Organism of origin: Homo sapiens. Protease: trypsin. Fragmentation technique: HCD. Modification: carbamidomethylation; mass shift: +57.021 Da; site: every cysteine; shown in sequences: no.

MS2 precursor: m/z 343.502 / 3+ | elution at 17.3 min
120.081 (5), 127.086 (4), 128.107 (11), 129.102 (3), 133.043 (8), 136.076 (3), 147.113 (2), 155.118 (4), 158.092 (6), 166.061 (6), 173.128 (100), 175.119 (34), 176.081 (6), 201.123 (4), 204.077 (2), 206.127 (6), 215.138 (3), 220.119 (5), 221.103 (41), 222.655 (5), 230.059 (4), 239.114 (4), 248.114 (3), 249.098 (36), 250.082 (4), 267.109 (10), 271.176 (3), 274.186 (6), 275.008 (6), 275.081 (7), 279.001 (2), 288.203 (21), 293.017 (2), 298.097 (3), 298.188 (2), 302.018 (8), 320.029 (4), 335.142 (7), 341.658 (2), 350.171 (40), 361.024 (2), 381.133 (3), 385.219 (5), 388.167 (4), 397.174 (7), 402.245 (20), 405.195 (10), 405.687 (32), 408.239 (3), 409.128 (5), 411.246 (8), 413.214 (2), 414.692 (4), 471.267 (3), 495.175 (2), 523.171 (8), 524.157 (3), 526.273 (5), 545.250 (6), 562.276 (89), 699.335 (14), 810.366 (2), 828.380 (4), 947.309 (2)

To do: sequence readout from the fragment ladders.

The precursor is at m/z 343.502, its charge is 3+, and its neutral mass is 1027.484 Da.

Take water plus a proton (19.018) as the start and read the y series from the C-terminus:
y1 175.119: +156.101 = R
y2 288.203: +113.084 = L/I
y3 402.245: +114.042 = N
y4 562.276: +160.031 = C(+57.02)
y5 699.335: +137.059 = H
y6 828.380: +129.045 = a mass that would fit E
Last y -> MH+ (whole peptide): 200.11 = a gap, perhaps L/I + S, or T + V

Partial sequence: <200.11><129.045>HCNLR. L = Leu or Ile.

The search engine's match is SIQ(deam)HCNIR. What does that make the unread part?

SI accounts for the 200.11 gap (calc. 200.116).
Q(deam) accounts for the 129.045 gap (calc. 129.043).
The whole peptide comes to 1027.487 Da, against 1027.484 measured.

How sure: 99%
Labelled peaks: imm(C(cam)) at 133.04; y1-NH3 at 158.09; a2 at 173.13; y1 at 175.12; b2 at 201.12; Q(deam)H-CO internal at 239.11; Q(deam)H internal at 267.11; y2-NH3 at 271.18; CN internal at 275.08; y2 at 288.20; HC internal at 298.10; y5-NH3++ at 341.66; y5++ at 350.17; y3-NH3 at 385.22; CNI internal at 388.17; y3 at 402.25; y6++ at 414.69; y4-NH3 at 545.25; y4 at 562.28; y5 at 699.34; y6 at 828.38